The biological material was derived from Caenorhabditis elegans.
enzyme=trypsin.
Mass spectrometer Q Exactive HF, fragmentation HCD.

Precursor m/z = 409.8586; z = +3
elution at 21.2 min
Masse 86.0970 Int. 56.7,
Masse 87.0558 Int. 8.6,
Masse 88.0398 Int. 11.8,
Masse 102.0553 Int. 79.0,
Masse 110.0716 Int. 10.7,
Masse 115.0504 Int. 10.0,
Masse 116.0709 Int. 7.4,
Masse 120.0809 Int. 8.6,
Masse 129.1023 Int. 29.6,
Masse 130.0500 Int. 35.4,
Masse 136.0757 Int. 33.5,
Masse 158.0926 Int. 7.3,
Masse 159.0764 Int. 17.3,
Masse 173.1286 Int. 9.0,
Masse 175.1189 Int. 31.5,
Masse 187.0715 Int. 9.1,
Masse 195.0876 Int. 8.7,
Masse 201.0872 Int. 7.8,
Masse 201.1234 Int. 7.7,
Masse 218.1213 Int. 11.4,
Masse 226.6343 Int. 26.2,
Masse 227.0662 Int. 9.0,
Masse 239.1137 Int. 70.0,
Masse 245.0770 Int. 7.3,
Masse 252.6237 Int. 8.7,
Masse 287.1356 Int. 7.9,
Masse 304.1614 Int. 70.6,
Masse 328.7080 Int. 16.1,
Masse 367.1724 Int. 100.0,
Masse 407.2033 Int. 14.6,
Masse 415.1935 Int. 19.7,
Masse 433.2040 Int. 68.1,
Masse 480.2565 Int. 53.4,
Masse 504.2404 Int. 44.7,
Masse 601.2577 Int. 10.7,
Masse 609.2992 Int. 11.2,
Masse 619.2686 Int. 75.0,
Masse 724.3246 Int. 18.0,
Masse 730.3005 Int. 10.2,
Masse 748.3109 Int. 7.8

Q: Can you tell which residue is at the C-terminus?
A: The residue is arginine (R).

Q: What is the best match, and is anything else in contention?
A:
#1 THQLEDAEER 99%

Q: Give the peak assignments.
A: 175.1189 y1, 304.1614 y2, 433.2040 y3, 504.2404 y4, 252.6237 y4^2+, 619.2686 y5, 748.3109 y6, 239.1137 b2, 367.1724 b3, 480.2565 b4, 609.2992 b5, 724.3246 b6, 158.0926 y1-NH3, 287.1356 y2-NH3, 415.1935 y3-H2O, 601.2577 y5-H2O, 730.3005 y6-H2O, 159.0764 internal-DA-CO, 187.0715 internal-DA, 201.0872 internal-AE, 227.0662 internal-ED-H2O, 245.0770 internal-ED, 86.0970 imm L/I, 88.0398 imm D, 102.0553 imm E, 110.0716 imm H

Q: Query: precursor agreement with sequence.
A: Theoretical m/z = 409.8582, thus error = +1.0 ppm.

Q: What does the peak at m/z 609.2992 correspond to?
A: The annotation at m/z 609.2992 is b5, which stands for the first 5 residues (THQLE), charge 1+.

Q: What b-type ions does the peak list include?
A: b2, b3, b4, b5 and b6.

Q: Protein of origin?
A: Myosin-4 (unc-54, P02566), residues 1909 to 1918.